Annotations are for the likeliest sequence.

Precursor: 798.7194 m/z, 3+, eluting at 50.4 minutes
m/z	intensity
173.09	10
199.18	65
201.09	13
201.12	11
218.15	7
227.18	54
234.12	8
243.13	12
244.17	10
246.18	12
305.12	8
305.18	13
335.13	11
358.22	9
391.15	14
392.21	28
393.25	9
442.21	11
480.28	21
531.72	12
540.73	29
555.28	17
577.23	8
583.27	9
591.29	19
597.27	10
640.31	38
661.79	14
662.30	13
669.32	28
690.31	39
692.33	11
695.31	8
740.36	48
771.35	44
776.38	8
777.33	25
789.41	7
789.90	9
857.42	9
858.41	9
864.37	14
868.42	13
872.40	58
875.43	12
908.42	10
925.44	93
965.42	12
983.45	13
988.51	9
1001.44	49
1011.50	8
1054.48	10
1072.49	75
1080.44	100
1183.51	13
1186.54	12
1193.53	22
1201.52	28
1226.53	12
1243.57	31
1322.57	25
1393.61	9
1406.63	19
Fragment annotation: 173.09 -> internal TA; 199.18 -> a2; 201.12 -> y2-17; 218.15 -> y2; 227.18 -> b2; 305.18 -> y3; 335.13 -> internal YGN; 358.22 -> b3; 392.21 -> y4; 555.28 -> y5; 669.32 -> y6; 695.31 -> y13-17^2; 740.36 -> y7; 857.42 -> b9-18; 858.41 -> b9-17; 868.42 -> y8; 875.43 -> b9; 908.42 -> y9-17; 925.44 -> y9; 988.51 -> b10; 1186.54 -> y11; 1226.53 -> y12-17; 1243.57 -> y12; 1406.63 -> y13
Leading candidate: IIMTASNSGLYGNFGQANYSSAK
P(correct): 99%
Modified residues: none | Formula: C104H160N28O35S | Calculated mass: 2393.1322 Da | Bond coverage: 14 of 22 | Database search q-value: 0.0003 | Source protein: Peroxisomal multifunctional enzyme type 2 (PSYICH_LOCUS8535, A0A9P0GF57) | Precursor neutral mass: 2393.136 Da

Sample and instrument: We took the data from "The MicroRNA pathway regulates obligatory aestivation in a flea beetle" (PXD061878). The specimen is from Psylliodes chrysocephalus. Recorded for this sample: material: whole body, adult females (pool of 4). The protease here was trypsin. Instrument and fragmentation method: Q Exactive, HCD.